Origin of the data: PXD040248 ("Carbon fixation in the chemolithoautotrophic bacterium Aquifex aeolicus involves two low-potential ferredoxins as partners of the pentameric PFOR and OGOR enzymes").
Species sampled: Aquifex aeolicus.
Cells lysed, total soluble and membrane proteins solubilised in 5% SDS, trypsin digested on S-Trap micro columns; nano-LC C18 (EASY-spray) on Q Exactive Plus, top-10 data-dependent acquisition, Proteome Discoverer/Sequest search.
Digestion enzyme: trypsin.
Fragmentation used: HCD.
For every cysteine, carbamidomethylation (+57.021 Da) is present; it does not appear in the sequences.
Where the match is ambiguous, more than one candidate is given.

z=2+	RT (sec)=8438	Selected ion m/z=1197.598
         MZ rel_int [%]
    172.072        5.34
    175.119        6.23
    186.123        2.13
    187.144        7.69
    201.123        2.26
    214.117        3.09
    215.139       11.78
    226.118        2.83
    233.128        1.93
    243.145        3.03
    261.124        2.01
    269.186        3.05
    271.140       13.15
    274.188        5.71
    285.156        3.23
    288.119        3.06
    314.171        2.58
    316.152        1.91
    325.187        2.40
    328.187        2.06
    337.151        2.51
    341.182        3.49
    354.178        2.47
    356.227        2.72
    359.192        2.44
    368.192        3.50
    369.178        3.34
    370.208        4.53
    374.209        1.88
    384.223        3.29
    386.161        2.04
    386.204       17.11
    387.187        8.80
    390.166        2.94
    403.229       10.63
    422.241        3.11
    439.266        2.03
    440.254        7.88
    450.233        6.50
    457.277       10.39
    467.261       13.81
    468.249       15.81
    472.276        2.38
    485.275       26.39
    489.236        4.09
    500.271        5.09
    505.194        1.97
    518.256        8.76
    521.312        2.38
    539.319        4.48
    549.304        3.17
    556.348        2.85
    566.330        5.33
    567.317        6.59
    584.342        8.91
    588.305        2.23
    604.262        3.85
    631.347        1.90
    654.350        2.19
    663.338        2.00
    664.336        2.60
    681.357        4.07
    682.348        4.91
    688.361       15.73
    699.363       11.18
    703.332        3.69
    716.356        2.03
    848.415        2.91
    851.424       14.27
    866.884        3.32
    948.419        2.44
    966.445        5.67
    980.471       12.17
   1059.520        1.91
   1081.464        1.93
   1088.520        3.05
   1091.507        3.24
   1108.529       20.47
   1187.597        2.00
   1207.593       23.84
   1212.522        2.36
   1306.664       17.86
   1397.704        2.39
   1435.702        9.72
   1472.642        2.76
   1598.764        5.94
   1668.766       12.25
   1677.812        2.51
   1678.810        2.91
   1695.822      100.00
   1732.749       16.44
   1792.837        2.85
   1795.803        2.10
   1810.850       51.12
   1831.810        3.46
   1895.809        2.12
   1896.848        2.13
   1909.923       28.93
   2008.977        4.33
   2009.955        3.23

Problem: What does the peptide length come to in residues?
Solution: 21 residues in total.

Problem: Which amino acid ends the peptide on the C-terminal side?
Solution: Residue: arginine (R).

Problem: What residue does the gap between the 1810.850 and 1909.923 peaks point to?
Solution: It works out to 99.073, which fits valine (V) (residue mass 99.068).

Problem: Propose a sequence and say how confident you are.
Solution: TLGNVVDPYEVVQEYGLDEVR (0.99)

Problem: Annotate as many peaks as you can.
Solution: 172.072 [int(GN)]; 175.119 [y1]; 186.123 [int(NV-CO)]; 187.144 [a2]; 214.117 [int(NV)]; 215.139 [b2]; 233.128 [int(PY-CO)]; 261.124 [int(PY)]; 271.140 [int(GNV)]; 274.188 [y2]; 285.156 [int(LGN)]; 314.171 [int(VVD)]; 328.187 [int(EVV)]; 368.192 [b4-H2O]; 369.178 [b4-NH3]; 370.208 [int(GNVV)]; 384.223 [int(LGNV)]; 386.204 [b4]; 390.166 [int(PYE)]; 403.229 [y3]; 457.277 [a5]; 467.261 [b5-H2O]; 468.249 [b5-NH3]; 485.275 [b5]; 489.236 [int(PYEV)]; 505.194 [int(DPYE)]; 518.256 [y4]; 556.348 [a6]; 566.330 [b6-H2O]; 567.317 [b6-NH3]; 584.342 [b6]; 588.305 [int(PYEVV)]; 631.347 [y5]; 681.357 [b7-H2O]; 682.348 [b7-NH3]; 688.361 [y6]; 699.363 [b7]; 716.356 [int(PYEVVQ)]; 848.415 [y14++]; 851.424 [y7]; 980.471 [y8]; 1088.520 [b10]; 1091.507 [y9-NH3]; 1108.529 [y9]; 1187.597 [b11]; 1207.593 [y10]; 1306.664 [y11]; 1397.704 [b13-NH3]; 1435.702 [y12]; 1598.764 [y13]; 1677.812 [y14-H2O]; 1678.810 [y14-NH3]; 1695.822 [y14]; 1792.837 [y15-H2O]; 1810.850 [y15]; 1909.923 [y16]; 2008.977 [y17]